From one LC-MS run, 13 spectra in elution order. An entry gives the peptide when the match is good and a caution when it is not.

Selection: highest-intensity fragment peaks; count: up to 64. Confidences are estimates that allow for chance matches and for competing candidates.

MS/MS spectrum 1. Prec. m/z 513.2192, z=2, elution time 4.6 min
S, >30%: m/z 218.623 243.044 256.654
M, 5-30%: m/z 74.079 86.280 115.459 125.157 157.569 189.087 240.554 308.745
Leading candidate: unassigned
Observed mass: 1024.424 Da

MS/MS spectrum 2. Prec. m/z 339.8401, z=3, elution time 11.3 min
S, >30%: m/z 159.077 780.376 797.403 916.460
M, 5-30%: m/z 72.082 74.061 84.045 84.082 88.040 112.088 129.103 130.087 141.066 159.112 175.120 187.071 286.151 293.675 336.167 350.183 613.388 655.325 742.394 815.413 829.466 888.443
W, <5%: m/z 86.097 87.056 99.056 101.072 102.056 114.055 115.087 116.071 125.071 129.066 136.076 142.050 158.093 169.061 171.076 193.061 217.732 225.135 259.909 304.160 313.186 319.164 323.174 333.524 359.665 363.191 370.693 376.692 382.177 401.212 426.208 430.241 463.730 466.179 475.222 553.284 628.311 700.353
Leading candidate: TTNDRSAPR
Probability correct: 0.55
Observed mass: 1016.498 Da
Peak assignments: a1 (74.061), immonium N (87.056), immonium D (88.040), immonium R-17 (112.088), y1-17 (158.093), y1 (175.120), y5^2 (293.675), y4 (430.241), y7-18 (797.403), y7 (815.413), y8 (916.460)

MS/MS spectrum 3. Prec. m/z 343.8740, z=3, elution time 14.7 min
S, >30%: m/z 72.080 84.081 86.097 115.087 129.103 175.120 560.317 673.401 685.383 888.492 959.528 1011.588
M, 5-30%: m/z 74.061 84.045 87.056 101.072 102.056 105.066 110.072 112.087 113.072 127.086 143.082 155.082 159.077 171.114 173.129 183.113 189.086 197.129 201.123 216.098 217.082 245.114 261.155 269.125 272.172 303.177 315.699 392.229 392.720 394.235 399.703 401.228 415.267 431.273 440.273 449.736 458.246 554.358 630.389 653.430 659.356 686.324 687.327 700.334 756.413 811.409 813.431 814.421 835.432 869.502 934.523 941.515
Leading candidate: EAAKVERVK
Probability correct: 0.20
Also possible: QRLRFGPR - 0.10
Observed mass: 1028.600 Da
Peak assignments, taking the likeliest candidate: immonium V (72.080), y1^2 (74.061), immonium E-18 (84.045), immonium K-17 (84.081), a1 (102.056), immonium R-17 (112.087), y1-18 (129.103), y5^2 (315.699), b7^2 (392.720), y7^2 (415.267), y5 (630.389)

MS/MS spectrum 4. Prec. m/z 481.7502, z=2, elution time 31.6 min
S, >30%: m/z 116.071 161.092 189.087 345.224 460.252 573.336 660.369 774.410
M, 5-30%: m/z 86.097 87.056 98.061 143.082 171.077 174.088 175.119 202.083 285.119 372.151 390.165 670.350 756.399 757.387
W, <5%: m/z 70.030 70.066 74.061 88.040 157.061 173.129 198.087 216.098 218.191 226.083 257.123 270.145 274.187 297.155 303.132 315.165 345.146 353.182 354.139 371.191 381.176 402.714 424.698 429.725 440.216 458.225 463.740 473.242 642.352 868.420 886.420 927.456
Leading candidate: none found
Observed mass: 961.486 Da

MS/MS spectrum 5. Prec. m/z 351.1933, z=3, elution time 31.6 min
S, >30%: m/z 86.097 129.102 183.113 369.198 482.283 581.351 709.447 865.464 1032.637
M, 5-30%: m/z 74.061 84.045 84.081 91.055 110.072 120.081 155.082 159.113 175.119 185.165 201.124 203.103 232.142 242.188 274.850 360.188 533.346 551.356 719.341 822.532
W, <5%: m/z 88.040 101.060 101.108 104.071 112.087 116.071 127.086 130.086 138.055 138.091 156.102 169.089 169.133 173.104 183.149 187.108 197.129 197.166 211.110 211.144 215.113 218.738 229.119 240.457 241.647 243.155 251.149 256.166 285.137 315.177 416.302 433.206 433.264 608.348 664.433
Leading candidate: unidentified
Observed mass: 1050.558 Da

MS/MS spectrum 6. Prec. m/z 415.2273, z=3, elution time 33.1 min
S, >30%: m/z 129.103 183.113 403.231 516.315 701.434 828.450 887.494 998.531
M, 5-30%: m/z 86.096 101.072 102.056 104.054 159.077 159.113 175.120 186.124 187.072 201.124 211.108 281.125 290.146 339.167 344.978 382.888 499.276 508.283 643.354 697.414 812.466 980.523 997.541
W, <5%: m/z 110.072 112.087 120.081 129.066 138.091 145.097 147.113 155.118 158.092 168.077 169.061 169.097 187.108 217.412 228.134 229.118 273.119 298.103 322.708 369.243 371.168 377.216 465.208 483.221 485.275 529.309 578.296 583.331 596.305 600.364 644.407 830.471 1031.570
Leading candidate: no peptide assigned
Observed mass: 1242.660 Da

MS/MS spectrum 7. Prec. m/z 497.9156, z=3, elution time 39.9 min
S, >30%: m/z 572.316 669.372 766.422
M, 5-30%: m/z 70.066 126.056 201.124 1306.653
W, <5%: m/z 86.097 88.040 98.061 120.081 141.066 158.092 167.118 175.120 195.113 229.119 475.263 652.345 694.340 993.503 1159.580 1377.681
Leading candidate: unidentified
Observed mass: 1490.725 Da

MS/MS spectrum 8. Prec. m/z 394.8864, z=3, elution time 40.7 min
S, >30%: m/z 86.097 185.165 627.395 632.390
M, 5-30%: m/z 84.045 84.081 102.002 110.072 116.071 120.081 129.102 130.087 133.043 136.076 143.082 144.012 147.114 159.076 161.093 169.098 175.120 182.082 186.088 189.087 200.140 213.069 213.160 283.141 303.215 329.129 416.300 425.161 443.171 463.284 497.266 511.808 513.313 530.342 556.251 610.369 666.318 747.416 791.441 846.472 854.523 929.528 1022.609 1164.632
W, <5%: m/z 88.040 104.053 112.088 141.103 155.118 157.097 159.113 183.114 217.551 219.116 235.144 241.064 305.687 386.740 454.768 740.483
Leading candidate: no reliable match
Observed mass: 1181.637 Da

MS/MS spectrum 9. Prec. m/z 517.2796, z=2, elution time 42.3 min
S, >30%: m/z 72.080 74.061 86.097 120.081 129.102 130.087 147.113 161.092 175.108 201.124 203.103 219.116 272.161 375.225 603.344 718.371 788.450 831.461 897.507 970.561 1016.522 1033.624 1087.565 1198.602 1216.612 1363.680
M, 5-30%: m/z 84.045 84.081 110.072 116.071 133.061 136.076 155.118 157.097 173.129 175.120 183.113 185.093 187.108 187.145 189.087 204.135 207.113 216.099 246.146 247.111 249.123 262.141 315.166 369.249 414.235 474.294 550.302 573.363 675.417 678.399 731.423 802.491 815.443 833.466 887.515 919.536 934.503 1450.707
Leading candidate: TTIDGLNATK
Probability correct: 0.80
Observed mass: 1032.545 Da
Peak assignments: a1 (74.061), immonium K-17 (84.081), immonium L/I (86.097), y1-18 (129.102), y1-17 (130.087), y1 (147.113), a2 (175.108), b2-18 (185.093), b2 (203.103), y6 (603.344), y7 (718.371), y8 (831.461)

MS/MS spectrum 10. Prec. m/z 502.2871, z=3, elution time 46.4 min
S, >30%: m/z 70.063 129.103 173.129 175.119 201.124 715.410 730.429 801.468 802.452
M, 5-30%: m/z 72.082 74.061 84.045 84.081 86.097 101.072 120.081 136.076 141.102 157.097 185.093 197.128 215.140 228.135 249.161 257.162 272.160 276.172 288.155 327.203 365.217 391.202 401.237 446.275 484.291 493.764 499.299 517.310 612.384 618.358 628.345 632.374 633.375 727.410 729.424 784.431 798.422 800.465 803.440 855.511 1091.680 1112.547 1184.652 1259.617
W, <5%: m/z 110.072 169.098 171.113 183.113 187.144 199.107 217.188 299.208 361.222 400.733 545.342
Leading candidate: not identified
Observed mass: 1503.839 Da

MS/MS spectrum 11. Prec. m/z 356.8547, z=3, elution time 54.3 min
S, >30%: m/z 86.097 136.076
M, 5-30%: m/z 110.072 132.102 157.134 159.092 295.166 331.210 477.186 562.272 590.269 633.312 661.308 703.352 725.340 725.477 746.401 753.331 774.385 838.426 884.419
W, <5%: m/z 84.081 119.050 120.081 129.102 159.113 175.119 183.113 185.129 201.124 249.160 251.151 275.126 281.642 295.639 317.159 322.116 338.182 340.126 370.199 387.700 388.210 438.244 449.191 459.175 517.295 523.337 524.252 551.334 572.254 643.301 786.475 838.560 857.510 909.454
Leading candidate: unidentified
Observed mass: 1067.542 Da

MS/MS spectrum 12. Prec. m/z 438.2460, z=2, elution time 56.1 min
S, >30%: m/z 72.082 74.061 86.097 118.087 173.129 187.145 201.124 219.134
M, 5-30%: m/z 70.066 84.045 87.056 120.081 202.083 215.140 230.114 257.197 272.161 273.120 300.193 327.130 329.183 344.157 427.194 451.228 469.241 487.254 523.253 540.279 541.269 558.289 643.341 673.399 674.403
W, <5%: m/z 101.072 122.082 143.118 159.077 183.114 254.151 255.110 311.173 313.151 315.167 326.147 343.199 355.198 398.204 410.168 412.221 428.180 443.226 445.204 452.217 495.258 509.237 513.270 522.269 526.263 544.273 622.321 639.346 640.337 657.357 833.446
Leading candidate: no confident match
Observed mass: 874.477 Da

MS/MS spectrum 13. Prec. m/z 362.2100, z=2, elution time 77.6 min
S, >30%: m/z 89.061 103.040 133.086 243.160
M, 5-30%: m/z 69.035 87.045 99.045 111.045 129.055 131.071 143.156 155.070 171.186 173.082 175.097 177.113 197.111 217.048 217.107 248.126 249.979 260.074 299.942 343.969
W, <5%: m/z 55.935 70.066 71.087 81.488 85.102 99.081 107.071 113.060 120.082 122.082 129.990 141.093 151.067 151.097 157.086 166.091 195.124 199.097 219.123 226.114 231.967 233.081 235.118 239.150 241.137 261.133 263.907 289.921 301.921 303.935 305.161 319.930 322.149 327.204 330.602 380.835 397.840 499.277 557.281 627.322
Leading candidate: not identified
Observed mass: 722.405 Da

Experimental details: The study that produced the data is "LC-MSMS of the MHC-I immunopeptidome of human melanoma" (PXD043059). Origin (species): Homo sapiens. Sample details: extract: MHC class I immunoprecipitated peptides. Data were acquired on peptides that had not been treated with a protease. Mass spectrometer: orbitrap.